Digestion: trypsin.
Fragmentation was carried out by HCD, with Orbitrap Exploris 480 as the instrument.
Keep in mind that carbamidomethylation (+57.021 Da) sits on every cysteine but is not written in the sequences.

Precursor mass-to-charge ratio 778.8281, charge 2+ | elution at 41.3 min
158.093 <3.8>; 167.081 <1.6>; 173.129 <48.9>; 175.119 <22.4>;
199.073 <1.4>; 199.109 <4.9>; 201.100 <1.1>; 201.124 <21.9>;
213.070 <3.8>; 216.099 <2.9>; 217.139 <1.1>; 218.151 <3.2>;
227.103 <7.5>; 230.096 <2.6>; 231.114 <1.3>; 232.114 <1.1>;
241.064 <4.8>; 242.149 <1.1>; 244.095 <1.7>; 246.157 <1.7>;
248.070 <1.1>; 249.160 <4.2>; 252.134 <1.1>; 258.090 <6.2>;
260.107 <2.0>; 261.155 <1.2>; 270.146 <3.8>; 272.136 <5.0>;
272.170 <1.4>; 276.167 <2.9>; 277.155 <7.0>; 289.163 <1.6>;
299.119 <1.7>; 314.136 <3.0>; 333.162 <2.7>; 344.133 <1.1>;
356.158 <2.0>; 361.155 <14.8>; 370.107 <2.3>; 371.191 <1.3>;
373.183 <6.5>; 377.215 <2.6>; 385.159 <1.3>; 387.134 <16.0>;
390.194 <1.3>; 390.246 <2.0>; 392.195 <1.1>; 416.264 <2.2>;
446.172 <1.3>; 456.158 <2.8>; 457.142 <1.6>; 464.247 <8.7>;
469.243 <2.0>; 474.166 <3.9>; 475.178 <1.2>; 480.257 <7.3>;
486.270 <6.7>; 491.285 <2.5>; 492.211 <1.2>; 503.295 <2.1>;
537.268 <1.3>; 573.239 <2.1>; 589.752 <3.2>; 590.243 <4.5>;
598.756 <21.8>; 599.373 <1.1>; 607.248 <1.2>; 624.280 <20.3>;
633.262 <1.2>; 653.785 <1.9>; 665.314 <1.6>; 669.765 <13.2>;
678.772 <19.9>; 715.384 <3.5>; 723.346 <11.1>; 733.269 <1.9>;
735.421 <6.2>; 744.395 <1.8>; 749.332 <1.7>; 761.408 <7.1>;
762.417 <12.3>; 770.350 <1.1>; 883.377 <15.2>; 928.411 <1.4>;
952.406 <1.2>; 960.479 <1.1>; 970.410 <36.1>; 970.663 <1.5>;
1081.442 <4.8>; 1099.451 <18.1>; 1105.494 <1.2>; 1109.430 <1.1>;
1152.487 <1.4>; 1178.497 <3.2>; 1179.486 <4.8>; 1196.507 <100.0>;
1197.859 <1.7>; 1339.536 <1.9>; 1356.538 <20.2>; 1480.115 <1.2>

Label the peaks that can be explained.
158.093	y1-NH3
173.129	a2
175.119	y1
199.109	internal PE-CO
201.124	b2
227.103	internal PE
230.096	internal CP-CO
232.114	internal VC-CO
248.070	internal SC
258.090	internal CP
260.107	internal VC
276.167	y2
314.136	internal PES
333.162	a3
361.155	b3
377.215	y3
387.134	internal CPE
464.247	y4
474.166	internal CPES
573.239	internal PESCV
589.752	y10-H2O^2
590.243	y10-NH3^2
598.756	y10^2
607.248	y5-NH3
624.280	y5
669.765	y11-H2O^2
678.772	y11^2
723.346	y6
733.269	internal PESCVC
883.377	y7
952.406	y8-H2O
970.410	y8
1081.442	y9-H2O
1099.451	y9
1178.497	y10-H2O
1179.486	y10-NH3
1196.507	y10
1356.538	y11

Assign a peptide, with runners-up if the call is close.
TVCPESCVCSTTR (99%)